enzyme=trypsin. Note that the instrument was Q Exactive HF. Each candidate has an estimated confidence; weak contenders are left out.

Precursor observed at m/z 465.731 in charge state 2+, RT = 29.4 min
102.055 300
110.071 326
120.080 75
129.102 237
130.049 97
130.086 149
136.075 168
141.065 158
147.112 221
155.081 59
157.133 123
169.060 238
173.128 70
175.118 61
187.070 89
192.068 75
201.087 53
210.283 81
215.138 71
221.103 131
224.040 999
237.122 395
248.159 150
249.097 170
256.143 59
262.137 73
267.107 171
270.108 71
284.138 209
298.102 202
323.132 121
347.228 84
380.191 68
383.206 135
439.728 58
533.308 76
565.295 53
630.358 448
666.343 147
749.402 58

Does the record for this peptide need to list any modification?
Negative.

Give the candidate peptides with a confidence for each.
TYTVGFDK
P(correct): 0.99

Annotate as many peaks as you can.
immonium F at 120.080 | y(1)-H2O at 129.102 | y(1)-NH3 at 130.086 | immonium Y at 136.075 | y(1) at 147.112 | a(2) at 237.122 | y(2) at 262.137 | y(5) at 565.295 | y(6) at 666.343

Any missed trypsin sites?
Count: 0.